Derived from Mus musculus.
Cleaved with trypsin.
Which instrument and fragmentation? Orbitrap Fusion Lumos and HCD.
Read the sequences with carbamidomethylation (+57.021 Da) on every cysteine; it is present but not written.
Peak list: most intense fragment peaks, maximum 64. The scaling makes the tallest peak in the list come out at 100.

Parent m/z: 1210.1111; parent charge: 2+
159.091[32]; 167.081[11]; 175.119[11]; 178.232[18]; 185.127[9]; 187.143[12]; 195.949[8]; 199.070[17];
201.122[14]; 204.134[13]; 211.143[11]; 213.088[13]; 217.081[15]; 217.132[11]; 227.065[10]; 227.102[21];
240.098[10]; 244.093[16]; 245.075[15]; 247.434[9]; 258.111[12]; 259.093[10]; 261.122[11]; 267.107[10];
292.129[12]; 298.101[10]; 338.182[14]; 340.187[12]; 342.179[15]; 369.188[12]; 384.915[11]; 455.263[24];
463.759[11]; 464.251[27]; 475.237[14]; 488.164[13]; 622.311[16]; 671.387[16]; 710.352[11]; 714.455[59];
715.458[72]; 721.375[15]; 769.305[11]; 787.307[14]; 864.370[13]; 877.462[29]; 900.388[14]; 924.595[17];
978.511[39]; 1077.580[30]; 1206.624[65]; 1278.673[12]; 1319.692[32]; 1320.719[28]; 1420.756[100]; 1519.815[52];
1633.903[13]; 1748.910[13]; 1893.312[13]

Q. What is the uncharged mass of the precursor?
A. The calculation (m/z − 1.00728) × 2 returns 2418.208 Da.

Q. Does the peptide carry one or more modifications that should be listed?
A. No.

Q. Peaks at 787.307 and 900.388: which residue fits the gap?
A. A residue mass of 113.084, that of leucine or isoleucine (L/I), matches the observed gap of 113.081.

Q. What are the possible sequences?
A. GIEDEQDLVTLEVTGVVFHYR
Chance of being right: 99%

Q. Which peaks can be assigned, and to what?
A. 1420.756 y(12), 1206.624 y(10), 1519.815 y(13), 978.511 y(8), 1319.692 y(11), 1077.580 y(9), 877.462 y(7), 622.311 y(4), 721.375 y(5), 475.237 y(3), 787.307 b(7), 338.182 y(2), 900.388 b(8), 488.164 int. DEQD, 175.119 y(1), 769.305 b(7)-H2O

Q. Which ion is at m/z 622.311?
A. The ion y(4) gives the peak at m/z 622.311; it corresponds to the last 4 residues (FHYR), charge 1+.

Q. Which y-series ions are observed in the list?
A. y1, y2, y3, y4, y5, y7, y8, y9, y10, y11, y12 and y13.